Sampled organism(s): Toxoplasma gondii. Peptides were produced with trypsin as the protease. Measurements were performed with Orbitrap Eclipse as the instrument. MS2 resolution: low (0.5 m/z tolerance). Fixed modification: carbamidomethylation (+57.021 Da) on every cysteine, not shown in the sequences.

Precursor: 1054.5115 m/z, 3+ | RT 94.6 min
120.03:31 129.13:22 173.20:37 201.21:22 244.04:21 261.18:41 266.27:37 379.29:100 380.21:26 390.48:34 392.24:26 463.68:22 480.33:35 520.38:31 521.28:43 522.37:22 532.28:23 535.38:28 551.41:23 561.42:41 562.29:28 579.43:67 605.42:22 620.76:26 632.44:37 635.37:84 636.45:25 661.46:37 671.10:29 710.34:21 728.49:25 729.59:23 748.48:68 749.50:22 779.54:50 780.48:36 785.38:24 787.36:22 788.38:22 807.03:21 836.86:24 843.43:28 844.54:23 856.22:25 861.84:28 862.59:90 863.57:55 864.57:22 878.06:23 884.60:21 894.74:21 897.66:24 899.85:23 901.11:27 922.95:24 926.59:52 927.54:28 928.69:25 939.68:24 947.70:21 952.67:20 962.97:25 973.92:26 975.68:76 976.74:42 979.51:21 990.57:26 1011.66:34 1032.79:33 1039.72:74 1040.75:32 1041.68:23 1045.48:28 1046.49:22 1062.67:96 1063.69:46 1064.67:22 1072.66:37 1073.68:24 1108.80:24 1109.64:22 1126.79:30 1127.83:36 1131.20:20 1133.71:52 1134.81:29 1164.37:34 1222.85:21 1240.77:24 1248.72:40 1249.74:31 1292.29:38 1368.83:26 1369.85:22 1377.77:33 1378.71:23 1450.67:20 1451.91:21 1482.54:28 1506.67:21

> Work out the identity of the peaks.
261.18 [y2 +NK] | 392.24 [y3 +M] | 521.28 [y4 +E] | 635.37 [y5 +N] | 748.48 [y6 +L] | 862.59 [y7 +N] | 975.68 [y8 +L] | 1062.67 [y9 +S] | 1133.71 [y10 +A] | 1248.72 [y11 +D] | 1377.77 [y12 +E] | 1506.67 [y13 +E] | 861.84 [y15²⁺ +QS] | 1292.29 [y24²⁺] | 201.21 [b2 +TV] | 579.43 [b6] | 979.51 [b10] | 1126.79 [b11 +F] | 561.42 [b6-H2O] | 1108.80 [b11-H2O] | 173.20 [a2] | 120.03 [immonium F] | 636.45 [y5+i] | 749.50 [y6+i] | 863.57 [y7+i] | 976.74 [y8+i] | 1063.69 [y9+i] | 1134.81 [y10+i] | 1249.74 [y11+i] | 1378.71 [y12+i]

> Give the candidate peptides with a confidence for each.
TVPPALPGVM(ox)FLSGGQSEEDASLNLNEMNK 99%

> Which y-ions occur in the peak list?
y2, y3, y4, y5, y6, y7, y8, y9, y10, y11, y12, y13, y15 and y24.

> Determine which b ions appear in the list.
b2, b6, b10 and b11.

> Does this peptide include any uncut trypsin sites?
Missed cleavages: none.